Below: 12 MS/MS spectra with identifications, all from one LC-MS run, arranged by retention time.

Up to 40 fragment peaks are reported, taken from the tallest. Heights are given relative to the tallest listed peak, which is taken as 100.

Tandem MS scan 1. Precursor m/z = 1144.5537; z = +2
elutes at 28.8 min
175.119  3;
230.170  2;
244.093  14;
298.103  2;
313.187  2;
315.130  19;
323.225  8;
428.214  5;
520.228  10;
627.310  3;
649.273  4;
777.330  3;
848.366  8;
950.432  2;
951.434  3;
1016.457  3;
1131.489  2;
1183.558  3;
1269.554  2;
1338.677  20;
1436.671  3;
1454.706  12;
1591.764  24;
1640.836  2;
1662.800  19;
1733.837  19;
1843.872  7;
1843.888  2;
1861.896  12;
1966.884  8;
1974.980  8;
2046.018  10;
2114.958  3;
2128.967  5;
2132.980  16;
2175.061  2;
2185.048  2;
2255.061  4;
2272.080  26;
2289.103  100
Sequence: [TMTpro]-NEAIQAAHDSVAQEGQC[Carbamidomethyl]R
Reliability: highly likely, 90%
Modified residues: a TMTpro tag on the N-terminus and carbamidomethylation on C17 | Intensity explained: 8% | Protein's organism: Rattus norvegicus
Interpreted peaks: {"520.228": "y4", "848.366": "y7", "649.273": "y5", "777.330": "y6", "1016.457": "y9-H2O", "175.119": "y1", "1131.489": "y10-H2O"}

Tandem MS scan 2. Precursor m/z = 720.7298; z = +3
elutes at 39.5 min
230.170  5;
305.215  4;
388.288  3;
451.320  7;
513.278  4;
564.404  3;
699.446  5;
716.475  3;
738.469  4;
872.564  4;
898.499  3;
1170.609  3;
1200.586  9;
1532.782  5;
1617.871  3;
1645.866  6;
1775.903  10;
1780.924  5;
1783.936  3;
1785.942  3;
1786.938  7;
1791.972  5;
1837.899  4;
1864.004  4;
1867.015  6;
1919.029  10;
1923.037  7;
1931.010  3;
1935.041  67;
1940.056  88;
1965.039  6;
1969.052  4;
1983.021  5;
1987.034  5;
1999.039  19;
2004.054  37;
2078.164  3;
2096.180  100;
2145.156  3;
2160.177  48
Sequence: [TMTpro]-GVVRPSM[Oxidation]SQC[Carbamidomethyl]SSLK[TMTpro]
Reliability: highly likely, 90%
Modified residues: a TMTpro tag on the N-terminus, oxidation on M7, carbamidomethylation on C10 and a TMTpro tag on K14 | Intensity explained: 18% | Protein's organism: Rattus norvegicus
Interpreted peaks: {"2160.177": "precursor", "451.320": "y1", "1645.866": "b13-CH4SO", "1532.782": "b12-CH4SO", "1780.924": "y13-H2O", "699.446": "b4-NH3", "305.215": "tag ion", "738.469": "y4", "716.475": "b4", "898.499": "y5", "564.404": "y2"}

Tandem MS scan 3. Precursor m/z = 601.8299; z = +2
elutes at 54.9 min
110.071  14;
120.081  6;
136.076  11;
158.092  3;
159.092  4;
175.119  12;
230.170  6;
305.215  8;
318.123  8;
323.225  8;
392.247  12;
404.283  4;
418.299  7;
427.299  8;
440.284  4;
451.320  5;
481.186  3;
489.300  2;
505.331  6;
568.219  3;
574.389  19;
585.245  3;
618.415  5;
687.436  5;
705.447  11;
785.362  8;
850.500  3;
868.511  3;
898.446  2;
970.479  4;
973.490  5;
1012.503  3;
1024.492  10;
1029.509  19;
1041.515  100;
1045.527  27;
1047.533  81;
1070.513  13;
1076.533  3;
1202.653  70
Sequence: [TMTpro]-LSISYC[Carbamidomethyl]R
Reliability: almost certain, 99%
Modified residues: a TMTpro tag on the N-terminus and carbamidomethylation on C6 | Intensity explained: 32% | Protein's organism: Rattus norvegicus
Interpreted peaks: {"1202.653": "precursor", "175.119": "y1", "705.447": "b4", "136.076": "Y immonium", "785.362": "y6", "305.215": "tag ion", "318.123": "y2-NH3", "418.299": "b1", "505.331": "b2", "618.415": "b3", "687.436": "b4-H2O", "481.186": "y3-NH3", "868.511": "b5", "585.245": "y4", "158.092": "y1-NH3", "850.500": "b5-H2O", "568.219": "y4-NH3"}

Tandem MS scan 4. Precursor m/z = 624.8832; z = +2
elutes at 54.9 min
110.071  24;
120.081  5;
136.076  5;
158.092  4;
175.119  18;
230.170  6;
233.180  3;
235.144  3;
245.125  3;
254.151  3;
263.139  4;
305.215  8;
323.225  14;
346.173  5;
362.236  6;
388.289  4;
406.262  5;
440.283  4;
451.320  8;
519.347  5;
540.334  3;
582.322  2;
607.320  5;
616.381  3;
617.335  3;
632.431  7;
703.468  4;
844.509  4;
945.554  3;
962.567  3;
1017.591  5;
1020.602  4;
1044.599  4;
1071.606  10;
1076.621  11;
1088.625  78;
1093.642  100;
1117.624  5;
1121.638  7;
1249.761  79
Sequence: [TMTpro]-TILANGSLR
Reliability: highly likely, 90%
Modified residues: a TMTpro tag on the N-terminus | Intensity explained: 11% | Protein's organism: Rattus norvegicus
Interpreted peaks: {"175.119": "y1", "305.215": "tag ion", "632.431": "b3", "406.262": "b1", "519.347": "b2", "158.092": "y1-NH3", "703.468": "b4", "617.335": "y6"}

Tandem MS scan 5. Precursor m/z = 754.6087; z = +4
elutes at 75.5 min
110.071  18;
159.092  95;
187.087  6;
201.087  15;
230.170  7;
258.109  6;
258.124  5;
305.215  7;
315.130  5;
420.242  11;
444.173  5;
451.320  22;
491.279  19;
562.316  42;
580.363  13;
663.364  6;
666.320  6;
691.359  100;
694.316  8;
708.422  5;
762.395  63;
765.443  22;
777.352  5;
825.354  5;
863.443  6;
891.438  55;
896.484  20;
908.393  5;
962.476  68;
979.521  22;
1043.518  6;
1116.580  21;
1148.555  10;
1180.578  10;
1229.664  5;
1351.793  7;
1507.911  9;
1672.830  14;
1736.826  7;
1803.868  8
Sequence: [TMTpro]-DAAEAEAWMGEQELHM[Oxidation]MGQEK[TMTpro]
Reliability: almost certain, 98%
Modified residues: a TMTpro tag on the N-terminus, oxidation on M16 and a TMTpro tag on K21 | Intensity explained: 92% | Protein's organism: Rattus norvegicus
Interpreted peaks: {"691.359": "b4", "159.092": "W immonium", "962.476": "b7", "762.395": "b5", "891.438": "b6", "562.316": "b3", "451.320": "y1", "765.443": "y4", "979.521": "y6-CH4SO", "1116.580": "y7-CH4SO", "896.484": "y5", "491.279": "b2", "110.071": "H immonium", "201.087": "internal-AE", "1672.830": "y12-CH4SO", "580.363": "y2", "420.242": "b1", "1180.578": "y7", "1148.555": "b8", "1803.868": "y13-CH4SO", "1736.826": "y12", "305.215": "tag ion", "1043.518": "y6", "863.443": "a6", "663.364": "a4", "258.109": "internal-EQ", "258.124": "internal-AW", "1229.664": "y8-CH4SO", "444.173": "internal-GEQE", "708.422": "y3", "315.130": "internal-GEQ"}

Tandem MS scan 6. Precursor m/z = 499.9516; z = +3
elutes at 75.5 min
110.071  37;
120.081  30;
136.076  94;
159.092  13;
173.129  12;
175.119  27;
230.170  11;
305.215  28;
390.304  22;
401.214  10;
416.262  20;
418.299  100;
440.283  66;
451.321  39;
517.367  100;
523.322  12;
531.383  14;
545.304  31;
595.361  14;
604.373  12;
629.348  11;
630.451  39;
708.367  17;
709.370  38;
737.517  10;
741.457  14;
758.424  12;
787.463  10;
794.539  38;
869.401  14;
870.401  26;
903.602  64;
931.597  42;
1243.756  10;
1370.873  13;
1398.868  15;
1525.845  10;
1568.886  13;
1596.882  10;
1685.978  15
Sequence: [TMTpro]-LVLC[Carbamidomethyl]YEIQR
Reliability: almost certain, 99%
Modified residues: a TMTpro tag on the N-terminus and carbamidomethylation on C4 | Intensity explained: 43% | Protein's organism: Rattus norvegicus
Interpreted peaks: {"418.299": "b1", "517.367": "b2", "136.076": "Y immonium", "630.451": "b3", "545.304": "y4", "305.215": "tag ion", "175.119": "y1", "390.304": "a1", "416.262": "y3", "708.367": "y5"}

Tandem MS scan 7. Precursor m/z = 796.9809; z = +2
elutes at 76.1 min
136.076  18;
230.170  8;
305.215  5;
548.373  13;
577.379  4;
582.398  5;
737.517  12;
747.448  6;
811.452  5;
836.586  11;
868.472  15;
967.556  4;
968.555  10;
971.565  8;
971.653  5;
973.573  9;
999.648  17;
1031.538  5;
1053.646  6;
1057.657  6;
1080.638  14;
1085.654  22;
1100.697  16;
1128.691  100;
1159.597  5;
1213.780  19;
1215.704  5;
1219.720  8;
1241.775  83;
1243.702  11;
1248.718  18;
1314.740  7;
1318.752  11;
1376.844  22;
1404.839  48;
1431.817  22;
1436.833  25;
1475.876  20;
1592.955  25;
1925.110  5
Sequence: [TMTpro]-K[TMTpro]VYELYAV
Reliability: almost certain, 99%
Modified residues: a TMTpro tag on the N-terminus and a TMTpro tag on K1 | Intensity explained: 61% | Protein's organism: Rattus norvegicus
Interpreted peaks: {"1128.691": "b4", "1241.775": "b5", "1404.839": "b6", "1592.955": "precursor", "1376.844": "a6", "1475.876": "b7", "1213.780": "a5", "136.076": "Y immonium", "999.648": "b3", "1100.697": "a4", "737.517": "b1", "836.586": "b2", "305.215": "tag ion", "971.653": "a3"}

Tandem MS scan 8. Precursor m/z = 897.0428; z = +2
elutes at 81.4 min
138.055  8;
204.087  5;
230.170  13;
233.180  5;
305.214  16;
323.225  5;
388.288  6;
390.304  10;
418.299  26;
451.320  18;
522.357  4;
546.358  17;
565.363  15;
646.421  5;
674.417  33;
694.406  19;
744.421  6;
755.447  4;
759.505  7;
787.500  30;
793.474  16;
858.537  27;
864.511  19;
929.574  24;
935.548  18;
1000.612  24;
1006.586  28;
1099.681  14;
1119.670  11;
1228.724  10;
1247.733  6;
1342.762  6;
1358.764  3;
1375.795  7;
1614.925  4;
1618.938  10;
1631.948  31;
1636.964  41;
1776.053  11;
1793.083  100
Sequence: [TMTpro]-LQQIAAAVENK[TMTpro]
Reliability: almost certain, 99%
Modified residues: a TMTpro tag on the N-terminus and a TMTpro tag on K11 | Intensity explained: 77% | Protein's organism: Rattus norvegicus
Interpreted peaks: {"1793.083": "precursor", "674.417": "b3", "787.500": "b4", "1006.586": "y7", "858.537": "b5", "418.299": "b1", "1000.612": "b7", "929.574": "b6", "694.406": "y3", "864.511": "y5", "935.548": "y6", "451.320": "y1", "546.358": "b2", "793.474": "y4", "305.214": "tag ion", "565.363": "y2", "1099.681": "b8", "1119.670": "y8", "1228.724": "b9", "390.304": "a1", "759.505": "a4", "1375.795": "y10", "1247.733": "y9", "1342.762": "b10", "646.421": "a3", "1358.764": "y10-NH3"}

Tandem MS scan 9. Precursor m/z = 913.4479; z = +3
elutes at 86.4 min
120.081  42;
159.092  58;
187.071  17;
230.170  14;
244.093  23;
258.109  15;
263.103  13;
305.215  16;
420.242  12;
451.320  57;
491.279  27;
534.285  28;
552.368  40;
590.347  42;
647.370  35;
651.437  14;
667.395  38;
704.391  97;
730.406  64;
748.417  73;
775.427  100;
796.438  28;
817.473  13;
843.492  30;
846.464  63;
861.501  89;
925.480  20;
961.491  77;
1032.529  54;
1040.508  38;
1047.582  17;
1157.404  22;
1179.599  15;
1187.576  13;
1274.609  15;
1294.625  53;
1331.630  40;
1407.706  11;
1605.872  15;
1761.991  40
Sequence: [TMTpro]-GEVNAADAFDIGSFDEEDTK[TMTpro]
Reliability: almost certain, 99%
Modified residues: a TMTpro tag on the N-terminus and a TMTpro tag on K20 | Intensity explained: 63%
Interpreted peaks: {"775.427": "b5", "704.391": "b4", "961.491": "b7", "846.464": "b6", "451.320": "y1", "1032.529": "b8", "1294.625": "b10", "590.347": "b3", "120.081": "F immonium", "552.368": "y2", "1331.630": "y9", "1040.508": "y6", "667.395": "y3", "796.438": "y4", "491.279": "b2", "925.480": "y5", "187.071": "internal-AD", "305.215": "tag ion", "258.109": "internal-AAD", "1274.609": "y8", "1179.599": "b9", "1187.576": "y7", "263.103": "internal-FD", "1407.706": "b11"}

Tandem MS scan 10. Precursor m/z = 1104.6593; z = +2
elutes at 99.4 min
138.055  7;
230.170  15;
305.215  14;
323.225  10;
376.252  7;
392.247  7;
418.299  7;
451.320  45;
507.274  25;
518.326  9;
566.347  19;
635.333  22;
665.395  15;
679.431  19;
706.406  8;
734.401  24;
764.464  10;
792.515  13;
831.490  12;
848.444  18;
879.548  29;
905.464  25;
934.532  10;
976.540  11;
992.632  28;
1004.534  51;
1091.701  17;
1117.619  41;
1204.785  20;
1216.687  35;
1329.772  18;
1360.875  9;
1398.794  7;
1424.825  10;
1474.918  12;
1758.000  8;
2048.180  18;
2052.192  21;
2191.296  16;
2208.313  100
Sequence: [TMTpro]-SDQVNGVLVLSLLDK[TMTpro]
Reliability: almost certain, 99%
Modified residues: a TMTpro tag on the N-terminus and a TMTpro tag on K15 | Intensity explained: 79% | Protein's organism: Rattus norvegicus
Interpreted peaks: {"2208.313": "precursor", "1004.534": "b7", "451.320": "y1", "1117.619": "b8", "1216.687": "b9", "879.548": "y5", "992.632": "y6", "905.464": "b6", "507.274": "b2", "734.401": "b4", "635.333": "b3", "1204.785": "y8", "566.347": "y2", "679.431": "y3", "848.444": "b5", "1329.772": "b10", "1091.701": "y7", "305.215": "tag ion", "792.515": "y4", "1474.918": "y11", "976.540": "a7", "1360.875": "y10", "1758.000": "b14", "706.406": "a4", "392.247": "b1", "1398.794": "b11-H2O"}

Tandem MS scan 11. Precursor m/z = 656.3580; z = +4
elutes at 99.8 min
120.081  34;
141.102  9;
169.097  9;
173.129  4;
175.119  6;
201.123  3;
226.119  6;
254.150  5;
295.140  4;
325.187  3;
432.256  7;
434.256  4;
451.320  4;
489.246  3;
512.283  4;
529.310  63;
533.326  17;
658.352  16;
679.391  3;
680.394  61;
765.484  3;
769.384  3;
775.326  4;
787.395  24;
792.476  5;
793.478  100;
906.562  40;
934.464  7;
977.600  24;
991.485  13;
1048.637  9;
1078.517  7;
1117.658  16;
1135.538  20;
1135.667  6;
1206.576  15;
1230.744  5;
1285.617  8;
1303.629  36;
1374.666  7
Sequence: [TMTpro]-EVFLLAASIAPAGSGFEEPGTVR
Reliability: almost certain, 99%
Modified residues: a TMTpro tag on the N-terminus | Intensity explained: 95% | Protein's organism: Rattus norvegicus
Interpreted peaks: {"793.478": "b4", "529.310": "y5", "680.394": "b3", "906.562": "b5", "1303.629": "y13", "120.081": "F immonium", "787.395": "y7", "977.600": "b6", "1135.538": "y11", "533.326": "b2", "658.352": "y6", "1117.658": "b8-H2O", "1206.576": "y12", "991.485": "y9", "141.102": "internal-AP-CO", "1048.637": "b7", "169.097": "internal-AP", "1285.617": "y13-H2O", "1374.666": "y14", "432.256": "y4", "934.464": "y8", "1078.517": "y10", "175.119": "y1", "226.119": "internal-PAG", "1135.667": "b8", "1230.744": "b9-H2O", "434.256": "b1", "512.283": "y5-NH3", "173.129": "internal-SI-CO", "769.384": "y7-H2O", "765.484": "a4", "201.123": "internal-SI"}

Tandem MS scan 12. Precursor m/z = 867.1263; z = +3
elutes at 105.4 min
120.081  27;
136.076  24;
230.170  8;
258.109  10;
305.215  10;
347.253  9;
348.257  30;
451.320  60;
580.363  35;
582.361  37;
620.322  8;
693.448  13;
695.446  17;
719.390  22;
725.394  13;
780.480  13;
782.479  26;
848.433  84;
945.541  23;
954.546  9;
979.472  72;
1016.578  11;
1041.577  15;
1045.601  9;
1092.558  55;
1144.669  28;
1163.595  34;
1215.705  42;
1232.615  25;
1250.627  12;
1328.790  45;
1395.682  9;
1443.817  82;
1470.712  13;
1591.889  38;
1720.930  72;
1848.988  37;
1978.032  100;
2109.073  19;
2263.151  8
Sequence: [TMTpro]-EDAVEMLASYGLAYSLMK[TMTpro]
Reliability: almost certain, 99%
Modified residues: a TMTpro tag on the N-terminus and a TMTpro tag on K18 | Intensity explained: 45%
Interpreted peaks: {"848.433": "b5", "979.472": "b6", "451.320": "y1", "1092.558": "b7", "582.361": "y2", "1163.595": "b8", "782.479": "y4", "1232.615": "b9-H2O", "136.076": "Y immonium", "945.541": "y5", "719.390": "b4", "695.446": "y3", "1470.712": "b11", "1250.627": "b9", "1016.578": "y6", "305.215": "tag ion", "1395.682": "b10-H2O", "620.322": "b3"}

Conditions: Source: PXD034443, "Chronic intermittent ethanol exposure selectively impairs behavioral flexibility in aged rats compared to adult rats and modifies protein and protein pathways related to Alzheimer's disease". Sample: Rattus norvegicus. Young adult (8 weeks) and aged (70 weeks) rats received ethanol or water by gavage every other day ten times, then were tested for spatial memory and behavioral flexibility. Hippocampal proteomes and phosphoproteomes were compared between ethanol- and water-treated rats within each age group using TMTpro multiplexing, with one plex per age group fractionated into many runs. Recorded for this sample: material: hippocampus; time: young adult (8 weeks old at start); tmt mix: ethanol gavage and water gavage rats; fraction: 11. Protease: trypsin. Instrument used: Q Exactive HF.